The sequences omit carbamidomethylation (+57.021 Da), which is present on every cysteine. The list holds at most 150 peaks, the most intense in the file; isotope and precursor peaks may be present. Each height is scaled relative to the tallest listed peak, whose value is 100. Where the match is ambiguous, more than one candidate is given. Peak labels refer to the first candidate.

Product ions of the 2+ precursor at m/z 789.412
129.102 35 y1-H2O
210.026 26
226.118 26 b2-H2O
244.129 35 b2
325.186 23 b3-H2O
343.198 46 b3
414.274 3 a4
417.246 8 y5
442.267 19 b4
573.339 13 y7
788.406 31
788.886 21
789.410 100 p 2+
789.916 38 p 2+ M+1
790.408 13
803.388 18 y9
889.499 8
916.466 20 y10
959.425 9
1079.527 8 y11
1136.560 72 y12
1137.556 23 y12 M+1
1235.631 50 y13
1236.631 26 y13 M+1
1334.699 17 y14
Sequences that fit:
- DKVVGYIDDGVAAGAK (very strong)
Calculated monoisotopic mass: 1576.8097 Da
Intensity explained: 85%
Cleavages seen: 8 of 15
From protein: methylmalonate-semialdehyde dehydrogenase (CoA acylating) (mmsA-I, Q88Q97)
Location: 330-345
Species: Pseudomonas putida

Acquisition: Taxon: Pseudomonas putida KT2440. Sample conditions: strain: PaW85 (KT2440 isogenic); material: whole cells; genotype: truA deletion; medium: M9 glucose + casamino acids; time: mid-log phase. Cleavage enzyme: trypsin. Which instrument? LTQ Orbitrap XL.